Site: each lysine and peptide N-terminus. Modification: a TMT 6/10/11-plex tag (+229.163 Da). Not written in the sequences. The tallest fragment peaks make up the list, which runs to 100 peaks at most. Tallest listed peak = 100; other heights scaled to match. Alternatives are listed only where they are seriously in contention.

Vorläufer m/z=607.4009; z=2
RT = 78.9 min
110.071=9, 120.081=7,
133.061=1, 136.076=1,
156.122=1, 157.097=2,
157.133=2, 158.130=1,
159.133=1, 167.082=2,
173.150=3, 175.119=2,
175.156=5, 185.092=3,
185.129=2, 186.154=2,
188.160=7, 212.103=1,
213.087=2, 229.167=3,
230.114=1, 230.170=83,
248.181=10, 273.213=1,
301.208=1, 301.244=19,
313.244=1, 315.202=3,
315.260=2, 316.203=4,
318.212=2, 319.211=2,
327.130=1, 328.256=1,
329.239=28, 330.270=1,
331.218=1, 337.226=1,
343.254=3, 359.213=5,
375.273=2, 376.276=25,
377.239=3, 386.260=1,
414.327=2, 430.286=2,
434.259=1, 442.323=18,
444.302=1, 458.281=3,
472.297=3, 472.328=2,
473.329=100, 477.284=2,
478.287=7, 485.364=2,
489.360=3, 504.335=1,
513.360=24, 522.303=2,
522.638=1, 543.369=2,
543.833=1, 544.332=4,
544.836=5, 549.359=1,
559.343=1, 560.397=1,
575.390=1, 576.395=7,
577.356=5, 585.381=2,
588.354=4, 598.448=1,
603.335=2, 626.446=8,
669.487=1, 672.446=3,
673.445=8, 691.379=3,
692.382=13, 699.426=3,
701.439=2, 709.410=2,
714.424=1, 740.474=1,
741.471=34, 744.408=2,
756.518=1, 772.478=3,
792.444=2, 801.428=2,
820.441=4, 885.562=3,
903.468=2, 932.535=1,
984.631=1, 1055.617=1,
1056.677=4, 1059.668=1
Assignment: VLALDPK
Est. probability: 90%
Competing matches: VLAIDPK [10%]
Formula: C51[13C]8H102N10[15N]2O14 | Bonds covered: 6 of 6 | Order not fixed by the main ion series: none
Explained peaks, taking the likeliest candidate:
157.133 internal LA-CO
185.092 internal DP-CO
185.129 internal LA
213.087 internal DP
230.170 tag ion
301.244 a(1)
329.239 b(1)
376.276 y(1)
414.327 a(2)
442.323 b(2)
473.329 y(2)
485.364 a(3)
513.360 b(3)
588.354 y(3)
598.448 a(4)
626.446 b(4)
701.439 y(4)
741.471 b(5)
772.478 y(5)
885.562 y(6)
Likely co-fragmented peptide: FTVDQTQTPSLK (3+, m/z 608.35): b(2) 478.287, y(2) 489.360, y(3) 576.395, b(3) 577.356, y(4) 673.445, b(4) 692.382, b(5) 820.441

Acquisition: Species of origin: Homo sapiens. Sample details: strain: HUDEP2; material: cells; mixed conditions: wild type and HBB knockout. Proteins were digested with trypsin. Recorded with HCD fragmentation (instrument: LTQ Orbitrap).